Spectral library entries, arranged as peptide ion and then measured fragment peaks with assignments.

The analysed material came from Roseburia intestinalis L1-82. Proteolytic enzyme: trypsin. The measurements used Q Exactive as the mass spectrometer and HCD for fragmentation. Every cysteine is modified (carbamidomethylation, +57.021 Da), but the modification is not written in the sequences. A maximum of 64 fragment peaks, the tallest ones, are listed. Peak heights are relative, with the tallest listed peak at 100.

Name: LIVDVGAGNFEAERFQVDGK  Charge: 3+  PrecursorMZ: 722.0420
(199.180 100.00) (a2)
(227.175 51.12) (b2)
(204.134 40.21) (y2)
(813.391 29.30) (y15(2+) 13C)
(319.161 24.93) (y3)
(812.888 23.41) (y15(2+))
(283.144 17.98)
(862.425 16.75) (y16(2+))
(215.103 15.34) (VD internal)
(187.108 14.92) (y2-NH3)
(969.471 14.83) (y18(2+))
(328.186 11.10) (IVD internal)
(173.128 10.84)
(187.144 10.31)
(919.939 10.24) (y17(2+))
(201.123 10.17)
(1049.536 9.97) (y9)
(748.862 9.65) (y13(2+))
(175.119 9.49)
(1421.642 9.26)
(1496.719 9.16) (y13)
(441.271 9.09) (b4)
(272.124 8.80) (DVG internal)
(961.537 8.56)
(792.964 8.50)
(185.164 8.23) (IV-CO internal)
(1325.646 7.93) (y11)
(277.118 7.84) (FE internal)
(1178.578 7.79) (y10)
(228.134 7.67) (QV internal)
(314.171 7.49) (VDV internal)
(169.097 7.09)
(215.139 7.01)
(325.187 6.95)
(418.230 6.93) (y4)
(229.155 6.84)
(311.139 6.64)
(804.388 6.54)
(186.124 6.29) (y2-H2O)
(213.160 6.29) (IV internal)
(171.113 6.25)
(199.108 6.19)
(229.118 5.92)
(1223.664 5.83)
(748.433 5.78)
(343.161 5.77) (QVD internal)
(227.103 5.38)
(197.128 5.33)
(213.087 5.27)
(1479.693 5.23) (y13-NH3)
(233.128 5.19)
(849.460 5.13) (y7)
(747.397 5.11)
(286.139 4.99)
(978.498 4.97) (y8)
(226.118 4.94)
(784.379 4.93) (y14(2+))
(301.151 4.71) (y3-H2O)
(183.113 4.69)
(249.123 4.60) (FE-CO internal)
(1060.602 4.53)
(209.055 4.17)
(244.093 4.14)
(1624.769 4.09) (y15)
Estimated probability: 0.99

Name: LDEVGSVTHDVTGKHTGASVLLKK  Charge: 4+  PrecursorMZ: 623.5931
(229.118 100.00) (b2)
(201.123 81.54) (a2)
(183.113 49.68)
(245.077 46.90) (DE internal)
(358.160 40.14) (b3)
(275.207 25.20) (y2)
(916.583 23.84) (y9)
(679.047 22.94) (y20(3+))
(527.324 18.42) (y10(2+))
(217.082 17.35) (DE-CO internal)
(815.533 16.80) (y8)
(712.069 14.89) (y21(3+))
(561.307 14.07)
(1018.067 13.38) (y20(2+))
(896.509 12.81) (y17(2+))
(239.113 12.77) (TH internal)
(845.984 11.50) (y16(2+))
(673.043 11.19)
(518.319 11.02) (y10-H2O(2+))
(793.428 10.94) (y23(3+))
(1053.643 10.46) (y10)
(388.291 9.47) (y3)
(344.145 9.39) (DEV internal)
(777.453 9.05) (y15(2+))
(755.085 8.60) (y22(3+))
(501.376 8.52) (y4)
(226.118 8.45) (VGS-H2O internal)
(696.329 8.44)
(749.080 8.29)
(242.186 8.14) (LK internal)
(598.008 8.09) (y17(3+))
(211.107 7.92) (b2-H2O)
(880.974 7.67)
(946.041 7.51) (y18(2+))
(411.222 7.14)
(824.430 7.14)
(175.118 7.11)
(327.167 6.54)
(239.095 6.40)
(982.498 6.38)
(272.172 6.29)
(330.166 6.22) (a3)
(186.124 6.20) (GK internal)
(597.263 6.19)
(354.141 6.08) (THD internal)
(355.162 6.04)
(706.401 5.81)
(517.236 5.80)
(497.309 5.78)
(548.321 5.68)
(568.383 5.44)
(457.231 5.40) (b4)
(345.178 5.25) (GSVT internal)
(551.278 4.90)
(244.129 4.83) (VGS internal)
(1068.103 4.75)
(767.887 4.71)
(320.148 4.58)
(620.315 4.51)
(173.129 4.50)
(743.407 4.49)
(200.140 4.49)
(470.189 4.47)
(989.560 4.37) (y19(2+))
Estimated probability: 0.99

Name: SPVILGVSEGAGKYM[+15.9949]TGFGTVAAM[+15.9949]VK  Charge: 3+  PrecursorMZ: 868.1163
(284.160 100.00) (b3)
(397.244 51.22) (b4)
(185.092 32.98) (b2)
(369.249 25.07) (a4)
(197.128 20.32) (PV internal)
(1047.507 19.47) (y21(2+) 13C)
(310.212 15.92) (PVI internal)
(1072.050 15.73) (y22-CH4SO(2+) 13C)
(266.150 15.05) (b3-H2O)
(510.329 13.10) (b5)
(1015.007 12.48) (y21-CH4SO(2+))
(1047.006 11.80) (y21(2+))
(535.291 11.46) (y5)
(969.461 11.45) (y19(2+) 13C)
(393.216 11.08) (y3)
(1071.548 10.86) (y22-CH4SO(2+))
(464.254 10.48) (y4)
(792.429 10.38) (y8)
(567.350 9.58) (b6)
(1103.548 8.89) (y22(2+))
(937.462 8.75) (y19-CH4SO(2+) 13C)
(186.124 8.64) (GK internal)
(482.334 8.45) (a5)
(246.181 8.37) (y2)
(471.293 7.84) (y5-CH4SO)
(643.352 7.12)
(1343.670 7.06) (y13-CH4SO)
(996.522 6.68) (y10)
(400.255 6.62) (y4-CH4SO)
(1097.576 6.49)
(1407.658 6.31) (y13)
(932.519 6.29) (y10-CH4SO)
(861.424 6.28) (y17(2+) 13C)
(329.218 6.14) (y3-CH4SO)
(379.233 6.12) (b4-H2O)
(936.961 6.04) (y19-CH4SO(2+))
(968.964 5.89) (y19(2+))
(185.165 5.87)
(1180.603 5.87) (y12-CH4SO)
(728.431 5.60) (y8-CH4SO)
(666.418 5.35) (b7)
(860.922 5.31) (y17(2+))
(226.119 5.07)
(274.104 4.95) (SEG internal)
(429.216 4.77)
(492.318 4.72) (b5-H2O)
(847.447 4.57)
(634.360 4.49) (y6)
(227.175 4.39) (IL internal)
(187.144 4.36)
(983.007 4.33)
(454.264 4.31)
(284.194 4.16)
(423.296 4.10) (PVIL internal)
(1244.603 4.10) (y12)
(1160.090 4.01) (y23(2+))
(686.350 3.88)
(796.893 3.75) (y15(2+))
(1039.560 3.73)
(893.442 3.65)
(217.082 3.65) (SE internal)
(638.423 3.55) (a7)
(939.501 3.47)
(352.223 3.46)
Estimated probability: 0.99